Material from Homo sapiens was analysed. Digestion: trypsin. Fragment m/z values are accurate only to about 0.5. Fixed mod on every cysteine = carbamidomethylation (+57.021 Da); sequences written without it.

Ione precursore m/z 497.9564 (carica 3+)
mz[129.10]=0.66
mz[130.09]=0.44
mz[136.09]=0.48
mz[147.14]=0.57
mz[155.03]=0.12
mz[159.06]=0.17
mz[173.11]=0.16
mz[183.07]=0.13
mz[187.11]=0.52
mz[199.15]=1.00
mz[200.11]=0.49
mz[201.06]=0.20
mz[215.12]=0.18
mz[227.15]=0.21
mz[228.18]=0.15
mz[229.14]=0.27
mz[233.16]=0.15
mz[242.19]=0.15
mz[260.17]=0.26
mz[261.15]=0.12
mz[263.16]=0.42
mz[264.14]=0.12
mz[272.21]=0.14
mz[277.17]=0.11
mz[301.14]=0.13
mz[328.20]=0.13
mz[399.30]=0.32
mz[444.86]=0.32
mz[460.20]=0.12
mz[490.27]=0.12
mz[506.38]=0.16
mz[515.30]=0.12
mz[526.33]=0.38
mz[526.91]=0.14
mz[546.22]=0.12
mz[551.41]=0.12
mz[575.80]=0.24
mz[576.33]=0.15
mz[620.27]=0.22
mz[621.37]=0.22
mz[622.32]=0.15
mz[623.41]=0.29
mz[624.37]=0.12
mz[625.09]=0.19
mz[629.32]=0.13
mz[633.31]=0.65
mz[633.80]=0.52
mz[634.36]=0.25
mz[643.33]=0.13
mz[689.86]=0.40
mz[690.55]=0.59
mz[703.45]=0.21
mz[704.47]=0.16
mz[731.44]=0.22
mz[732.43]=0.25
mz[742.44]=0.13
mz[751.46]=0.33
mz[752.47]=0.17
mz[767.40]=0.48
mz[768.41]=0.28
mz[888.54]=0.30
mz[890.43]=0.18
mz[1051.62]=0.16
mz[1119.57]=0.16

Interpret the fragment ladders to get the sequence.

The precursor's neutral mass is 1490.847 Da, given m/z 497.9564 and charge 3+.

Beginning at water plus a proton (19.018), read the y ions from the C-terminus:
y1 147.14: +128.12 = K/Q
y2 260.17: +113.03 = L/I
y 623.41: +363.24 = an unread stretch
y 751.46: +128.05 = K/Q
y 888.54: +137.08 = H
y 1051.62: +163.08 = Y
How far from the last y ion to MH+? 440.23 = an unread stretch

Reading the b ions from the N-terminus, with a proton (1.007) as the start:
b2 227.15: +226.14 = a gap that could be E + P, or L/I + L/I
b 1119.57: +892.42 = an unread stretch
Final b -> MH+ less water: 354.27 = an unread stretch

Given the precursor mass, the b ion at 227.15 and the y ion at 1051.62 break bonds that are 214.09 apart: a gap that could be D + V, or L/I + T
Given the precursor mass, the b ion at 1119.57 and the y ion at 623.41 break bonds that are 250.12 apart: a gap that could be H + L/I, or S + Y
Given the precursor mass, the b ion at 1119.57 and the y ion at 260.17 break bonds that are 113.12 apart: L/I

That gives [226.14 Da][214.09 Da]YH(K/Q)[250.12 Da]LL(K/Q); these steps do not settle the rest. Read L as L or I.

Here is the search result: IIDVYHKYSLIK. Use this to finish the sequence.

II weighs 226.168, for the gap of 226.14.
DV weighs 214.095, for the gap of 214.09.
YS weighs 250.095, for the gap of 250.12.
Peptide mass: 1490.850 Da (calculated).

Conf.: 0.99
Marked peaks: 199.15 -> a_2; 129.10 -> y_1-H2O; 633.31 -> y_10(2+); 147.14 -> y_1; 187.11 -> y_3(2+); 136.09 -> imm(Y); 689.86 -> y_11(2+); 526.33 -> y_8(2+); 751.46 -> y_6; 444.86 -> y_7(2+); 888.54 -> y_7; 623.41 -> y_5; 260.17 -> y_2; 575.80 -> y_9(2+); 227.15 -> b_2; 752.47 -> y_6 13C; 1051.62 -> y_8; 1119.57 -> b_9; 242.19 -> y_2-H2O; 624.37 -> y_5 13C; 551.41 -> b_9-H2O(2+)